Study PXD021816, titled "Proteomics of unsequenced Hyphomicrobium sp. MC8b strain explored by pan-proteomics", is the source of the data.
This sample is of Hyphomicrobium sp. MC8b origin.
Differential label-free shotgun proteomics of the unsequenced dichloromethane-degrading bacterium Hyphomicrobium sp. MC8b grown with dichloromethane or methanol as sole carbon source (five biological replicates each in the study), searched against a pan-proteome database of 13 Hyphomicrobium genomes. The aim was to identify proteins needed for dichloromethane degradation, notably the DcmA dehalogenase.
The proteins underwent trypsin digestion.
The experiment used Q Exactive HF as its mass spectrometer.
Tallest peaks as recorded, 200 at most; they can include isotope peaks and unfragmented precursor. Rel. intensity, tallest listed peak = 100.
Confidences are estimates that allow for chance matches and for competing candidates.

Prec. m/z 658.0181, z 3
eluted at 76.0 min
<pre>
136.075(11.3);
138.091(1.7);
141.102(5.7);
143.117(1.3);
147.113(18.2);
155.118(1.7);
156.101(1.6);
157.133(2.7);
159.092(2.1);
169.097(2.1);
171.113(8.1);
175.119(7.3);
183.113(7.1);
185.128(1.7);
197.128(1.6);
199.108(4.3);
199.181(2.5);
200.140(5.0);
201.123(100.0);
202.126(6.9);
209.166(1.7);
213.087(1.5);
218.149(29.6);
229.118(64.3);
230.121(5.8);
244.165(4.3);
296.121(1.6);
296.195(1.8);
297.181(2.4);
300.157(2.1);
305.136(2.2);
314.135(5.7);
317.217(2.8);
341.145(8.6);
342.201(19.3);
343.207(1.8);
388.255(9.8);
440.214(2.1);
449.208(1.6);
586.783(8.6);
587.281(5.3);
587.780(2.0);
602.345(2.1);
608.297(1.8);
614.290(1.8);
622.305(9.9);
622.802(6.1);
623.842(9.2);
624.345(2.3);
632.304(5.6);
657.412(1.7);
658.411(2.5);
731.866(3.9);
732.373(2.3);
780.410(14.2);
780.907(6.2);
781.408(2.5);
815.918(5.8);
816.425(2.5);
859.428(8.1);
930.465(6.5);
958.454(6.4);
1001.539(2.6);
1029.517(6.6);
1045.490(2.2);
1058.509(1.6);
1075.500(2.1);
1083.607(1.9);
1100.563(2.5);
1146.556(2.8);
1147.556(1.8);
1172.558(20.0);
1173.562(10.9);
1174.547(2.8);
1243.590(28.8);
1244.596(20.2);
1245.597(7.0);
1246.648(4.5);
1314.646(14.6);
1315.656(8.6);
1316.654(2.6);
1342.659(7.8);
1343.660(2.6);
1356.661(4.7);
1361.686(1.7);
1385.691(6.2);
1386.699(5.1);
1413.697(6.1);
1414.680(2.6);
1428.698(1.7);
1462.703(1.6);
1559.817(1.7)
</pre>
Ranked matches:
1. DLLAPTDYPRLDVDAVAK (very strong)
Mods: none
Formula: C88H142N22O29
Intensity explained: 55%
Cleavages seen: 12 of 17
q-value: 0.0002
From protein: Trimethylamine monooxygenase (SAMN04488557_1893, A0A1I7NF14)
Position in protein: 378-395
Measured neutral mass: 1971.032 Da
Peak labels:
y1 147.113
y2 218.149
y3 317.217
y4 388.255
y6 602.345
y10 1083.607
y11++ 623.842
y12 1361.686
y13++ 731.866
y14 1559.817
y14++ 780.410
y15++ 815.918
b2 229.118
b3 342.201
y2-H2O 200.140
a2 201.123
internal AP-CO 141.102
internal AV-CO 143.117
internal LA-CO 157.133
internal AP 169.097
internal AV 171.113
internal LA 185.128
internal PT 199.108
internal PTD-H2O 296.121
internal PTD 314.135
Y immonium 136.075
a2 13C 202.126
b2 13C 230.121
b3 13C 343.207
y11++ 13C 624.345
y13++ 13C 732.373
y14++ 13C 780.907
y14++ 13C2 781.408
y15++ 13C 816.425